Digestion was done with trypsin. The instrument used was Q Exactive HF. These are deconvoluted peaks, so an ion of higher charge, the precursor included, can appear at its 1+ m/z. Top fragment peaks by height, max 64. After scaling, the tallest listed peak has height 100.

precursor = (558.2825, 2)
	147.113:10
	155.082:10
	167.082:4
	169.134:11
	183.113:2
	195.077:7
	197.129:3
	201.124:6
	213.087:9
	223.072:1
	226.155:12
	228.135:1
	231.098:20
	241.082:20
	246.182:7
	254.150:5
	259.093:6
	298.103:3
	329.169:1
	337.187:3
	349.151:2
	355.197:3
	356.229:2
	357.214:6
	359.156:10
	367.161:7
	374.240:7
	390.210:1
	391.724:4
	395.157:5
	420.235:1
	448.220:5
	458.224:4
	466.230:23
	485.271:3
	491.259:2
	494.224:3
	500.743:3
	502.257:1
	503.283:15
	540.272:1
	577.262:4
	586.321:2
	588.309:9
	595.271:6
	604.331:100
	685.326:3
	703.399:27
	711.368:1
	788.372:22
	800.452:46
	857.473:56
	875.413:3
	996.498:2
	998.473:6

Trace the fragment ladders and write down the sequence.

For the precursor at m/z 558.2825 in charge state 2+, the neutral mass is 1114.550 Da.

For the y series, read from the C-terminus and start from water plus a proton (19.018):
y1 147.113: +128.095 = K
y2 246.182: +99.069 = V
y3 374.240: +128.058 = Q
y4 503.283: +129.043 = E
y5 604.331: +101.048 = T
y6 703.399: +99.068 = V
y7 800.452: +97.053 = P
y8 857.473: +57.021 = G
The last y ion falls 258.08 short of MH+, which corresponds to a mass that would fit E + E

These steps get as far as <gap 258.08>GPVTEQVK, leaving the gaps open.

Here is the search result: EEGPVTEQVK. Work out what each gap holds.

EE weighs 258.085, for the gap of 258.08.
Peptide mass: 1114.551 Da (calculated).

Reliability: high, 99%
What each peak is: 147.113 y1+; 155.082 int(GP); 169.134 int(PV-CO); 183.113 int(VT-H2O); 197.129 int(PV); 201.124 int(VT); 228.135 int(QV); 231.098 a2+; 241.082 b2-H2O+; 246.182 y2+; 254.150 int(GPV); 259.093 b2+; 298.103 b3-H2O+; 355.197 int(GPVT); 356.229 y3-H2O+; 357.214 y3-NH3+; 359.156 int(TEQ); 374.240 y3+; 391.724 y7-H2O++; 395.157 b4-H2O+; 420.235 y8-H2O++; 458.224 int(VTEQ); 485.271 y4-H2O+; 494.224 b5-H2O+; 503.283 y4+; 586.321 y5-H2O+; 595.271 b6-H2O+; 604.331 y5+; 703.399 y6+; 800.452 y7+; 857.473 y8+